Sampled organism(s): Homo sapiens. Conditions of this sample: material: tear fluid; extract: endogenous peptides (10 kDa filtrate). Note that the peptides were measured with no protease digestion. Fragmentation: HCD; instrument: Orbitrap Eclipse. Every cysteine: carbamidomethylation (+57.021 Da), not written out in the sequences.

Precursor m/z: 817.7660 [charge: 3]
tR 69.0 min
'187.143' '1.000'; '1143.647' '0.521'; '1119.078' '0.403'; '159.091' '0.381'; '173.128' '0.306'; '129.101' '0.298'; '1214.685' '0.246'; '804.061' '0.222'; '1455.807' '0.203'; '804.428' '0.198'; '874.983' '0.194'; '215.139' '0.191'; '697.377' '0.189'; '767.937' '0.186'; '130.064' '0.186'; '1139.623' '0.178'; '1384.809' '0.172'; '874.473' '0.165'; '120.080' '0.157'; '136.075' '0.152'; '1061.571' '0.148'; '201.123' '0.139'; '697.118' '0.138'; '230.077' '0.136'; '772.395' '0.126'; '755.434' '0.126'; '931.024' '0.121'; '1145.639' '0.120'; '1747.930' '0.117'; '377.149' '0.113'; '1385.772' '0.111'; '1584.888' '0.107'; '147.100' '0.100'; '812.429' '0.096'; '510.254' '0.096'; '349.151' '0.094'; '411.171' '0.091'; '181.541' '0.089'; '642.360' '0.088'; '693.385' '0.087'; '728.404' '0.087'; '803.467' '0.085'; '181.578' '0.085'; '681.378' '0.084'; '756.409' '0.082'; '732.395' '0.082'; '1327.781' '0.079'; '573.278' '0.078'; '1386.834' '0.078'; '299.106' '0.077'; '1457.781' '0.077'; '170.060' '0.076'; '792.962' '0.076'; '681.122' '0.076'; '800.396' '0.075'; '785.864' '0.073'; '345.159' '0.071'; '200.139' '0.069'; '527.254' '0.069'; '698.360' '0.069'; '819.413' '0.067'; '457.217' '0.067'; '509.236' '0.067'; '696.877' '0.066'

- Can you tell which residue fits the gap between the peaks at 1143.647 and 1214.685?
  It works out to 71.038, which fits alanine (A) (residue mass 71.037).

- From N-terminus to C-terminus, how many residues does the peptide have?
  It contains 23 residues.

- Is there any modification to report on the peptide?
  None.

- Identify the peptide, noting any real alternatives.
  TLDGGFIYEAGLAPYKLRPVAAE, 0.99

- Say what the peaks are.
  187.143 = a2; 1143.647 = y10; 1119.078 = y21²⁺; 1214.685 = y11; 1455.807 = y14; 215.139 = b2; 1384.809 = y13; 874.473 = y16²⁺; 120.080 = immonium F; 136.075 = immonium Y; 1061.571 = y20²⁺; 230.077 = int DGG; 755.434 = y7; 931.024 = y17²⁺; 1747.930 = y16; 377.149 = int DGGF; 1584.888 = y15; 642.360 = y6; 1327.781 = y12